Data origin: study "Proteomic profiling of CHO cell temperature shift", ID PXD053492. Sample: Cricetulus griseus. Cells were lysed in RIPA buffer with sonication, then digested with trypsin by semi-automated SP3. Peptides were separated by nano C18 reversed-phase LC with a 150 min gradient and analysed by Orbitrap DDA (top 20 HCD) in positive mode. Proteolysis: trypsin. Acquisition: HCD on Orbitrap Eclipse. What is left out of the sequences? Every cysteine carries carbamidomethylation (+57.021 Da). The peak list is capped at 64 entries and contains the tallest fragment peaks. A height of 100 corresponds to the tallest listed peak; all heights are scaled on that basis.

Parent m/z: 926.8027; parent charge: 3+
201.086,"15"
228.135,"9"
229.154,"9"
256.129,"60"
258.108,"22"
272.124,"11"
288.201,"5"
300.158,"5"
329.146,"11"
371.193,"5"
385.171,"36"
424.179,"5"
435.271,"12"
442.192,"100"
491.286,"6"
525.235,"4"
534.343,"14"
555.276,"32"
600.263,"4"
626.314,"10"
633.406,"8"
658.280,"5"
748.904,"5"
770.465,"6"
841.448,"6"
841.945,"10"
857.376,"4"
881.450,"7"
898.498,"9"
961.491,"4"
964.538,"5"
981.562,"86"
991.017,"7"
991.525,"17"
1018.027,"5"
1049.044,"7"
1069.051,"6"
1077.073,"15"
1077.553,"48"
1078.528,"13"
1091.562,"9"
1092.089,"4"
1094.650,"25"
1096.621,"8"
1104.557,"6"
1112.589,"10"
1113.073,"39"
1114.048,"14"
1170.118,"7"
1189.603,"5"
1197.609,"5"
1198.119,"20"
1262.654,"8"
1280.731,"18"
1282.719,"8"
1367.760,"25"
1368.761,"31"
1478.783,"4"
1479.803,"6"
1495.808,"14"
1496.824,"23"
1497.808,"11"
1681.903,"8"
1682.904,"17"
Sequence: (+42.01)-AAAEGLAGDGELWQSWLPNHVVFLR
ID confidence: 0.99
Could also be: none found
Molecular formula: C128H188N34O36
Calculated mass: 2777.3925 Da
Precursor mass error: -2.3 ppm
Backbone bonds with an ion: 17 of 24
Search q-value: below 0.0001
Neutral mass: 2777.386 Da
Order not fixed by the main ion series: A1-A3, G8-D9, G10-L12, P18-N19, L24-R25
Annotated peaks: [(442.192, "b5"), (981.562, "y8"), (256.129, "b3"), (385.171, "b4"), (555.276, "b6"), (1368.761, "y11 isotope"), (1094.650, "y9"), (1367.760, "y11"), (258.108, "int. AEG"), (1280.731, "y10"), (201.086, "int. AE"), (534.343, "y4"), (1114.048, "b21-H2O(2+)"), (1495.808, "y12"), (435.271, "y3"), (272.124, "int. AAE"), (329.146, "int. AAEG"), (1112.589, "y19(2+)"), (626.314, "b7"), (841.945, "y13(2+) isotope"), (228.135, "a3"), (1681.903, "y13"), (633.406, "y5"), (991.017, "y16(2+)"), (770.465, "y6"), (491.286, "y8(2+)"), (841.448, "y13(2+)"), (288.201, "y2"), (964.538, "y8-NH3"), (424.179, "b5-H2O"), (300.158, "int. EGL"), (371.193, "int. AEGL"), (1197.609, "y21(2+)"), (1478.783, "y12-NH3")]